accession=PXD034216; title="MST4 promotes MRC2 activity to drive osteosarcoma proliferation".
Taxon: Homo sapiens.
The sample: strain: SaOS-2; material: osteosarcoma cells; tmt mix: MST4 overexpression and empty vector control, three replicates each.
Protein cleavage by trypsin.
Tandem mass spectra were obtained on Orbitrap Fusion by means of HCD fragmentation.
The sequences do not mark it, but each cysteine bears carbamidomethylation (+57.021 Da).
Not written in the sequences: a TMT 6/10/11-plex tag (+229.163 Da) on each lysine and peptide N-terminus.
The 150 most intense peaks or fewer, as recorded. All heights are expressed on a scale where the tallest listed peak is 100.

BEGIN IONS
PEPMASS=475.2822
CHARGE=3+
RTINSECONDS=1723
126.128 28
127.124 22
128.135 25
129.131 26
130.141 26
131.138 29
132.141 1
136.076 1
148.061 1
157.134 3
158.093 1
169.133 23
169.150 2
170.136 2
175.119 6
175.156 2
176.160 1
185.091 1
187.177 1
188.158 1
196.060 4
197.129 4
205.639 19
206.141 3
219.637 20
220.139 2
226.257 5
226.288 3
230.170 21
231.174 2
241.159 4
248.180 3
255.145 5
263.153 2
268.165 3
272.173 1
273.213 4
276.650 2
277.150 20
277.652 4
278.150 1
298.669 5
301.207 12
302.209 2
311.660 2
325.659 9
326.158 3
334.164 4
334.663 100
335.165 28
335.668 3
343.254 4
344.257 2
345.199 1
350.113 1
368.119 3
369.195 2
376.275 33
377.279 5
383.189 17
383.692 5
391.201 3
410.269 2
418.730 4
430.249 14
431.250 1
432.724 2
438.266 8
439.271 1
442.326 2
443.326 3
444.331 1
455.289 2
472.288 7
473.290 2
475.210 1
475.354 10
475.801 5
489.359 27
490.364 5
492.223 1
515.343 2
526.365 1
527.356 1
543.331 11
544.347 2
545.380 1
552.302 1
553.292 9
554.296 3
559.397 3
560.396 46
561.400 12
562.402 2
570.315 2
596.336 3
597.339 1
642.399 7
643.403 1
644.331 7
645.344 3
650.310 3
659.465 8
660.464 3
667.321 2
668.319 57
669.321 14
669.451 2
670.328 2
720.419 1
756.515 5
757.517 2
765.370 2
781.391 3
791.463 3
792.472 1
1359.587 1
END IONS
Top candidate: AHDDPVALK - 99%
Calculated mass: 1422.8237 Da; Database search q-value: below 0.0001; Protein's organism: Homo sapiens; Order not fixed by the main ion series: none
Fragment annotation:
y1	376.275
y2	489.359
y3	560.396
y4	659.465
y5	756.515
b1	301.207
b2	438.266
b2++	219.637
b3	553.292
b3++	277.150
b4	668.319
b4++	334.663
b5	765.370
b5++	383.189
b6++	432.724
b4-H2O	650.310
b4-H2O++	325.659
a1	273.213
a2	410.269
internal-PV-CO	169.133
internal-PV	197.129
internal-PVA	268.165
internal-HDD	368.119
tag ion	230.170
reporter	126.128
reporter	127.124
reporter	128.135
reporter	129.131
reporter	130.141
reporter	131.138
reporter 13C	132.141
internal-PV-CO 13C	170.136
b2++ 13C	220.139
tag ion 13C	231.174
b3++ 13C	277.652
b1 13C	302.209
b4-H2O++ 13C	326.158
b4++ 13C	335.165
b4++ 13C2	335.668
y1 13C	377.279
b5++ 13C	383.692
b2 13C	439.271
y2 13C	490.364
b3 13C	554.296
y3 13C	561.400
y3 13C2	562.402
y4 13C	660.464
b4 13C	669.321
b4 13C2	670.328
y5 13C	757.517